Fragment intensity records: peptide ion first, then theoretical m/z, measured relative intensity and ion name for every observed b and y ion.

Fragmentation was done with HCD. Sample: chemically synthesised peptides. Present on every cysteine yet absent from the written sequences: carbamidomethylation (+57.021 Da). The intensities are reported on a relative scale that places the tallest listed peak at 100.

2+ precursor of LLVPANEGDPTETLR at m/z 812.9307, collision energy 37
* 175.119 -> 8 [y1]
* 227.175 -> 51 [b2]
* 288.203 -> 2 [y2]
* 326.244 -> 1 [b3]
* 389.251 -> 8 [y3]
* 423.297 -> 1 [b4]
* 494.334 -> 1 [b5]
* 518.293 -> 2 [y4]
* 619.341 -> 2 [y5]
* 650.312 -> 6 [y12++]
* 699.847 -> 1 [y13++]
* 716.394 -> 100 [y6]
* 831.421 -> 3 [y7]
* 888.442 -> 14 [y8]
* 1017.485 -> 6 [y9]
* 1131.528 -> 11 [y10]
* 1202.565 -> 9 [y11]
* 1299.618 -> 20 [y12]
* 1398.686 -> 1 [y13]

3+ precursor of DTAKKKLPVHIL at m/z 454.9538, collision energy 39
* 132.102 -> 61 [y1]
* 217.082 -> 56 [b2]
* 245.186 -> 37 [y2]
* 288.119 -> 4 [b3]
* 289.687 -> 39 [y5++]
* 336.706 -> 15 [b6++]
* 346.229 -> 8 [y6++]
* 382.245 -> 100 [y3]
* 393.248 -> 21 [b7++]
* 416.214 -> 6 [b4]
* 441.774 -> 3 [b8++]
* 481.313 -> 15 [y4]
* 491.308 -> 28 [b9++]
* 544.309 -> 16 [b5]
* 559.838 -> 47 [b10++]
* 578.366 -> 73 [y5]
* 672.404 -> 10 [b6]
* 691.450 -> 11 [y6]
* 785.488 -> 11 [b7]
* 819.545 -> 8 [y7]
* 947.640 -> 5 [y8]
* 981.609 -> 3 [b9]

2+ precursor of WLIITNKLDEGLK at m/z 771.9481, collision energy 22
* 147.113 -> 20 [y1]
* 300.171 -> 69 [b2]
* 317.218 -> 15 [y3]
* 413.255 -> 42 [b3]
* 446.261 -> 50 [y4]
* 565.824 -> 17 [y10++]
* 622.366 -> 100 [y11++]
* 642.353 -> 9 [b11++]
* 678.909 -> 14 [y12++]
* 802.467 -> 11 [y7]
* 916.510 -> 24 [y8]
* 1017.557 -> 61 [y9]
* 1097.635 -> 31 [b9]
* 1130.642 -> 49 [y10]
* 1226.678 -> 13 [b10]
* 1243.726 -> 31 [y11]
* 1396.783 -> 12 [b12]

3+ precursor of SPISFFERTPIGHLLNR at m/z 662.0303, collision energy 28
* 175.119 -> 4 [y1]
* 185.092 -> 20 [b2]
* 289.162 -> 1 [y2]
* 298.176 -> 12 [b3]
* 326.698 -> 4 [y5++]
* 355.209 -> 5 [y6++]
* 385.208 -> 7 [b4]
* 402.246 -> 4 [y3]
* 460.277 -> 4 [y8++]
* 482.748 -> 1 [b8++]
* 515.330 -> 4 [y4]
* 532.277 -> 2 [b5]
* 533.272 -> 3 [b9++]
* 581.798 -> 1 [b10++]
* 588.852 -> 7 [y10++]
* 638.340 -> 1 [b11++]
* 652.389 -> 4 [y5]
* 653.373 -> 13 [y11++]
* 709.410 -> 9 [y6]
* 726.907 -> 24 [y12++]
* 735.380 -> 3 [b13++]
* 791.922 -> 2 [b14++]
* 800.441 -> 31 [y13++]
* 843.957 -> 100 [y14++]
* 848.464 -> 1 [b15++]
* 900.499 -> 34 [y15++]
* 905.486 -> 2 [b16++]
* 919.547 -> 4 [y8]
* 949.026 -> 1 [y16++]
* 964.489 -> 1 [b8]
* 1065.536 -> 2 [b9]
* 1332.695 -> 1 [b12]

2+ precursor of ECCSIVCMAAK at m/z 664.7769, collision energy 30
* 147.113 -> 22 [y1]
* 218.150 -> 15 [y2]
* 289.187 -> 16 [y3]
* 290.081 -> 25 [b2]
* 420.228 -> 18 [y4]
* 450.111 -> 4 [b3]
* 580.258 -> 62 [y5]
* 600.256 -> 6 [y10++]
* 679.327 -> 100 [y6]
* 792.411 -> 32 [y7]
* 879.443 -> 66 [y8]
* 1039.473 -> 59 [y9]

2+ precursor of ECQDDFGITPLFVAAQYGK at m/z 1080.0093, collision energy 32
* 147.113 -> 6 [y1]
* 204.134 -> 22 [y2]
* 290.081 -> 26 [b2]
* 367.198 -> 44 [y3]
* 418.139 -> 7 [b3]
* 495.256 -> 34 [y4]
* 533.166 -> 8 [b4]
* 566.293 -> 57 [y5]
* 637.330 -> 88 [y6]
* 648.193 -> 12 [b5]
* 736.399 -> 38 [y7]
* 795.261 -> 8 [b6]
* 852.283 -> 14 [b7]
* 883.467 -> 30 [y8]
* 965.367 -> 7 [b8]
* 996.551 -> 4 [y9]
* 1066.415 -> 4 [b9]
* 1093.604 -> 100 [y10]
* 1194.652 -> 86 [y11]
* 1276.551 -> 1 [b11]
* 1307.736 -> 13 [y12]
* 1364.757 -> 45 [y13]
* 1511.826 -> 11 [y14]
* 1626.853 -> 5 [y15]
* 1741.880 -> 5 [y16]

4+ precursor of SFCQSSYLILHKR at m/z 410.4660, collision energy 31
* 175.119 -> 31 [y1]
* 220.640 -> 14 [y3++]
* 235.108 -> 19 [b2]
* 277.182 -> 22 [y4++]
* 303.214 -> 16 [y2]
* 314.868 -> 3 [y7+++]
* 333.724 -> 34 [y5++]
* 390.266 -> 50 [y6++]
* 395.138 -> 18 [b3]
* 440.273 -> 62 [y3]
* 471.798 -> 39 [y7++]
* 515.314 -> 27 [y8++]
* 523.197 -> 6 [b4]
* 553.357 -> 100 [y4]
* 558.830 -> 9 [y9++]
* 610.229 -> 3 [b5]
* 666.441 -> 61 [y5]
* 779.525 -> 23 [y6]
* 942.588 -> 3 [y7]